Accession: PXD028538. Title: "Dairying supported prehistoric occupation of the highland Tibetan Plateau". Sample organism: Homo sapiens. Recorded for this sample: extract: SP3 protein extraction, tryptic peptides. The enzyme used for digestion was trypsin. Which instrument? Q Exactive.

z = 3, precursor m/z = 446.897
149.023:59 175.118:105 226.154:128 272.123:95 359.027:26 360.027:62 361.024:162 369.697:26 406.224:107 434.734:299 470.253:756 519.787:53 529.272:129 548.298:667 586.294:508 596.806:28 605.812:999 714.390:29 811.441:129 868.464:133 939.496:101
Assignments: [(175.118, "y1"), (529.272, "y5"), (586.294, "y6"), (714.390, "y7"), (811.441, "y8"), (406.224, "y8^2"), (868.464, "y9"), (434.734, "y9^2"), (939.496, "y10"), (470.253, "y10^2"), (519.787, "y11^2"), (548.298, "y12^2"), (605.812, "y13^2"), (596.806, "y13-H2O^2"), (226.154, "internal PK"), (272.123, "internal DGV")]
Proposed peptide: GADGVAGPKGPAGER
Confidence: 0.99
Alternatives: none in contention
Modified residues: none
Chemical formula: C55H91N19O20
Calculated mass: 1337.6688 Da
Explained intensity: 93%
Backbone bonds with an ion: 10 of 14
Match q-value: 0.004
Protein's organism: Homo sapiens
Precursor neutral mass: 1337.669 Da
Termini: one end was not made by the enzyme